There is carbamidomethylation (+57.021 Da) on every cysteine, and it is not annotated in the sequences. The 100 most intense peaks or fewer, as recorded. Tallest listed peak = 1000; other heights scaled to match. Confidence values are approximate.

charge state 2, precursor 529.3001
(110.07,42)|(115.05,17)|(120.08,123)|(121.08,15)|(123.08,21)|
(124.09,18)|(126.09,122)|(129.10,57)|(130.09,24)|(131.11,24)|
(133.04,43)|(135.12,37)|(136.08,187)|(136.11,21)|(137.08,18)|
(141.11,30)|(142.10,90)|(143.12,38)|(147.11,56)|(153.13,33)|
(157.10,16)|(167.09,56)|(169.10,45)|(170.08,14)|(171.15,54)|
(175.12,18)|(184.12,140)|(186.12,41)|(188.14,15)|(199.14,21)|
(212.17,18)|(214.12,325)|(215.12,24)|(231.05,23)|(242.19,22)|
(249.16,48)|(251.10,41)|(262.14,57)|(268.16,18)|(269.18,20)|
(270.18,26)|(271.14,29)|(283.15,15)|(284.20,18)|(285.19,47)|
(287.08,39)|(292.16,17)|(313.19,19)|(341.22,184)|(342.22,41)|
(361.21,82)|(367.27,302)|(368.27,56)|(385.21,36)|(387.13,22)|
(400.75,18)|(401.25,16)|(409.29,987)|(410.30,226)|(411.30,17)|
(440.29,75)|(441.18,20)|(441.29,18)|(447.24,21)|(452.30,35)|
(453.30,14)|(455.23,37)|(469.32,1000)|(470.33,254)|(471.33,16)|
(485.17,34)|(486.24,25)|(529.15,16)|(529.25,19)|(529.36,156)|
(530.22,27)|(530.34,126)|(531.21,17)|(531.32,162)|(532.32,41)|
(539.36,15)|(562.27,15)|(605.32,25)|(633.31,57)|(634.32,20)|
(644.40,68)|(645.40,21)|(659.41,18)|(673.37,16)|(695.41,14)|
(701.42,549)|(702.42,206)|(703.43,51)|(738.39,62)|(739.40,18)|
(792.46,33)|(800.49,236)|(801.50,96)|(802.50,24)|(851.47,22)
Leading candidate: GGVVGIK(+86.00)VDK (0.90)
PTMs: malonylation on K7
Monoisotopic mass: 1056.5815 Da
Mass error: +3.9 ppm
Bond coverage: 6 of 9
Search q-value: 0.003
Observed mass: 1056.586 Da
Ion assignments:
ion	m/z
b2	115.05
y1-H2O	129.10
y1-NH3	130.09
y1	147.11
a3	186.12
b3	214.12
b3 iso1	215.12
y2	262.14
a4	285.19
b4	313.19
y3	361.21
b9-H2O²⁺	447.24

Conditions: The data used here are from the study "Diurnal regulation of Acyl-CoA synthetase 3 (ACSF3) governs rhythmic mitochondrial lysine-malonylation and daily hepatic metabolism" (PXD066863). Organism(s): Mus musculus. The study asks how the mitochondrial enzyme ACSF3 drives daily rhythms of protein lysine malonylation and hepatic metabolism. Livers from control shRNA and Acsf3 knockdown mice were collected around the clock, spiked with a common heavy SILAC liver reference, and malonylated peptides were enriched and quantified. Sample details: material: liver; genotype: Acsf3 knockdown (sh-Acsf3); time: 21 hour; extract: anti-malonyl-lysine antibody enrichment; spike-in: heavy SILAC liver reference mix. The protease used was trypsin. MS instrument: Orbitrap Exploris 480 | fragmentation: HCD.